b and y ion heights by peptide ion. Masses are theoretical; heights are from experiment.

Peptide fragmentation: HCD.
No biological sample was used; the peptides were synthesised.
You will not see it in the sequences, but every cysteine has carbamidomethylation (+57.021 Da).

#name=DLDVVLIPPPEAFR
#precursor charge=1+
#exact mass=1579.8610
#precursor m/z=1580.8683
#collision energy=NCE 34
m/e  Relative  assignment
175.119  0.17  y1
229.118  0.02  b2
322.187  0.03  y2
344.145  0.10  b3
393.224  0.26  y3
443.214  0.20  b4
522.267  0.01  y4
542.282  0.30  b5
619.320  0.04  y5
655.366  0.20  b6
716.373  0.07  y6
768.450  0.03  b7
813.425  1.00  y7
926.509  0.08  y8
1039.594  0.03  y9
1138.662  0.03  y10
1237.730  0.58  y11
1352.757  0.03  y12
1465.841  0.17  y13

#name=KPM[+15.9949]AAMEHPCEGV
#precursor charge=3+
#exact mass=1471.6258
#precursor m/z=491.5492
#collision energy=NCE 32
m/e  Relative  assignment
118.086  0.64  y1
175.108  0.41  y2
226.155  0.11  b2
373.190  0.06  b3
444.228  0.21  b4
456.707  0.65  b8(2+)
505.233  0.09  b9(2+)
515.265  0.16  b5
585.249  0.97  b10(2+)
649.770  0.72  b11(2+)
678.281  1.00  b12(2+)
775.348  0.27  b7
912.407  0.94  b8

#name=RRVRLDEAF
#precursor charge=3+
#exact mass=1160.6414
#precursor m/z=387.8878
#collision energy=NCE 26
m/e  Relative  assignment
166.086  0.87  y1
237.123  0.08  y2
284.693  0.08  b4(2+)
341.235  0.04  b5(2+)
366.166  0.04  y3
398.749  0.93  b6(2+)
463.270  0.52  b7(2+)
498.789  1.00  b8(2+)
849.446  0.03  y7

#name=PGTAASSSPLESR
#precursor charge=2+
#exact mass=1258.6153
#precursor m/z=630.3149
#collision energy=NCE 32
m/e  Relative  assignment
155.081  0.34  b2
175.119  0.07  y1
256.129  0.45  b3
262.151  0.25  y2
327.166  0.27  b4
344.685  0.02  y6(2+)
391.194  0.04  y3
398.203  0.18  b5
467.235  0.08  y9(2+)
485.235  0.06  b6
504.278  0.01  y4
553.278  0.05  y11(2+)
572.267  0.02  b7
601.330  0.30  y5
659.299  0.02  b8
688.362  0.25  y6
775.394  0.44  y7
862.427  1.00  y8
933.464  0.78  y9
998.479  0.02  b11
1004.501  0.37  y10
1105.548  0.15  y11
1162.570  0.31  y12

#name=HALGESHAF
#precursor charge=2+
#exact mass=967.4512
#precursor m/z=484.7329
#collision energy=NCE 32
m/e  Relative  assignment
166.086  0.50  y1
209.103  1.00  b2
237.123  0.16  y2
322.187  0.13  b3
366.675  0.60  b7(2+)
374.182  0.12  y3
402.193  0.14  b8(2+)
461.214  0.16  y4
508.251  0.13  b5
595.283  1.00  b6
760.362  0.18  y7
831.400  0.14  y8